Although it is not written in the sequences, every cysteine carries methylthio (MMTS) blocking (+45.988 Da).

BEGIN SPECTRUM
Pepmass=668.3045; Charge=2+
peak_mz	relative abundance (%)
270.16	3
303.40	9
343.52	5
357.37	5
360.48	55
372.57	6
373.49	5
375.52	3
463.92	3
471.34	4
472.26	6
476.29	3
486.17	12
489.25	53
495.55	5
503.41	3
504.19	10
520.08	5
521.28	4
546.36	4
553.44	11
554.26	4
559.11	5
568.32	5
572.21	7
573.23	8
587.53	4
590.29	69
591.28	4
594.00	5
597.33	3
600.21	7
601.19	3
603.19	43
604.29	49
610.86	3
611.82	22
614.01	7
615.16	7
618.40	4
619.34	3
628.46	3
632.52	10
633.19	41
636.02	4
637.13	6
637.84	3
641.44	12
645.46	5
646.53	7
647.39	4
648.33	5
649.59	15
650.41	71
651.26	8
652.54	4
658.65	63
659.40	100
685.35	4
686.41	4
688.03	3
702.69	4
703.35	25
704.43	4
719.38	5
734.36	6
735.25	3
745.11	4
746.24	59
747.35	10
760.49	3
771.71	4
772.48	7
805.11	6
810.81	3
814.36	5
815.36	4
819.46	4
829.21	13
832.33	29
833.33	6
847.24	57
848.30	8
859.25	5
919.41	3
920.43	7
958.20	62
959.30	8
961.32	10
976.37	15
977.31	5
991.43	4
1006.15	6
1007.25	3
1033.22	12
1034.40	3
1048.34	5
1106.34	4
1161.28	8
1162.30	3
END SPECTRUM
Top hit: (+42.01)-ASSSEELTEGQR - very strong
Modified residues: acetylation on the N-terminus
Chemical formula: C52H86N16O25
Calculated monoisotopic mass: 1334.5950 Da
Explained intensity: 45%
From protein: Cathepsin propeptide inhibitor domain-containing protein (BEMITA_LOCUS4828, A0A9P0A759)
Location: 2-13
Neutral mass: 1334.594 Da
Matched peaks: 270.16 -> b3-H2O, 486.17 -> b5-H2O, 489.25 -> y4, 504.19 -> b5, 572.21 -> y5-H2O, 573.23 -> y5-NH3, 590.29 -> y5, 591.28 -> y5 iso1, 611.82 -> y11++, 615.16 -> b6-H2O, 633.19 -> b6, 659.40 -> p-H2O++, 685.35 -> y6-H2O, 703.35 -> y6, 704.43 -> y6 iso1, 746.24 -> b7, 747.35 -> b7 iso1, 814.36 -> y7-H2O, 832.33 -> y7, 833.33 -> y7 iso1, 847.24 -> b8, 848.30 -> b8 iso1, 961.32 -> y8, 976.37 -> b9, 977.31 -> b9 iso1

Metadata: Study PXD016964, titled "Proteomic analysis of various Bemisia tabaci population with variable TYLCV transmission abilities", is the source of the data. Sample origin: Bemisia tabaci. Sample conditions: material: whole adult insects; medium: cotton seedlings. Proteolysis: trypsin. Spectra were acquired on LTQ Orbitrap Velos. MS2 resolution: low (0.5 m/z tolerance).